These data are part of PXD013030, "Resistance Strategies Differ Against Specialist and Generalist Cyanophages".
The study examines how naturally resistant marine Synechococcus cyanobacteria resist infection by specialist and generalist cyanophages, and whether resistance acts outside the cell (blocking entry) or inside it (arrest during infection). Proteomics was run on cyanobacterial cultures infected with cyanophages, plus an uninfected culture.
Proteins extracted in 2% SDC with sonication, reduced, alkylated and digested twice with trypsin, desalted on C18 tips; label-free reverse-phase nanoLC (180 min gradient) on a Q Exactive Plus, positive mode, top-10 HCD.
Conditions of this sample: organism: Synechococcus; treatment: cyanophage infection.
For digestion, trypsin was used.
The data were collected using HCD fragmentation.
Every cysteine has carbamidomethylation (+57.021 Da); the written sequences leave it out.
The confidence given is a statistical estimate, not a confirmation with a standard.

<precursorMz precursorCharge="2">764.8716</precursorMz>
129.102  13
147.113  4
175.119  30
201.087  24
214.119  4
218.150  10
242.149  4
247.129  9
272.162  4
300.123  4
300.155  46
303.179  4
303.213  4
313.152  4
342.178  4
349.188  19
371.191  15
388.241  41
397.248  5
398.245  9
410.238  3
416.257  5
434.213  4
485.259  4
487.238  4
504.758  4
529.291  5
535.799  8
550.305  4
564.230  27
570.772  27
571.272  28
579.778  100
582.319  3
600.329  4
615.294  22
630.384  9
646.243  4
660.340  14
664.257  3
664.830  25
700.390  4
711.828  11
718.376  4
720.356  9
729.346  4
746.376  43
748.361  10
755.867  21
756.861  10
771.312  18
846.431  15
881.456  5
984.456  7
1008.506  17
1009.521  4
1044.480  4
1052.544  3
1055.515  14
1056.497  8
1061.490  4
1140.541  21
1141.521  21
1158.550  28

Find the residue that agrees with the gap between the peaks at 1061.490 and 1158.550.
They sit 97.060 apart, and that matches proline (P) (residue mass 97.053).

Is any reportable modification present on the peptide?
Yes, it carries deamidation on N12.

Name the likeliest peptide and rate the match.
AEVAPPSETSGN[Deamidated]GRR
Est. probability: 0.95

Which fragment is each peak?
y1 175.119, y3 388.241, y10 1061.490, y11 1158.550, y11(2+) 579.778, y12(2+) 615.294, y13(2+) 664.830, y14(2+) 729.346, b2 201.087, b3 300.155, b4 371.191, y4-H2O 485.259, y11-H2O 1140.541, y11-H2O(2+) 570.772, a3 272.162, parent-H2O(2+) 755.867, y11-H2O(2+) isotope 571.272

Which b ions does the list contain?
b2, b3 and b4.

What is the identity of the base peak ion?
The peak at m/z 579.778 is y11(2+): the last 11 residues (PPSETSGNGRR), charge 2+.